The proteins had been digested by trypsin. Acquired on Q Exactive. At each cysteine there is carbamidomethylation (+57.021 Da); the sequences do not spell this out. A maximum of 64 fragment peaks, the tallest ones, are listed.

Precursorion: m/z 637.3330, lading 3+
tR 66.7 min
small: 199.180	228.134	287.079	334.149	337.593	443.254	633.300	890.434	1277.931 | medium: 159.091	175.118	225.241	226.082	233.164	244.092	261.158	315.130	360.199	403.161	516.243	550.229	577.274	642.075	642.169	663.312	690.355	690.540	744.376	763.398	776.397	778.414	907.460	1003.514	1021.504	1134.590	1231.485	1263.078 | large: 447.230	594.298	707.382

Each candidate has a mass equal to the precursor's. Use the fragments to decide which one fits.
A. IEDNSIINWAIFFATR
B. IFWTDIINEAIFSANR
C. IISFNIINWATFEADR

IFWTDIINEAIFSANR, labeled B. Matched b and y ion counts: 1 for A, 13 for B and 1 for C.

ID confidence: confident
Peak annotations: 159.09 is imm(W), 175.12 is y1, 226.08 is int(NE-H2O), 228.13 is int(IN), 233.16 is a2, 244.09 is int(NE), 261.16 is b2, 315.13 is int(NEA), 360.20 is y3, 403.16 is int(WTD), 447.23 is y4, 516.24 is int(WTDI), 550.23 is int(FWTD), 577.27 is y5-NH3, 594.30 is y5, 663.31 is b5, 690.36 is y6-NH3, 707.38 is y6, 776.40 is b6, 778.41 is y7, 890.43 is y8-NH3, 907.46 is y8, 1003.51 is b8, 1021.50 is y9, 1134.59 is y10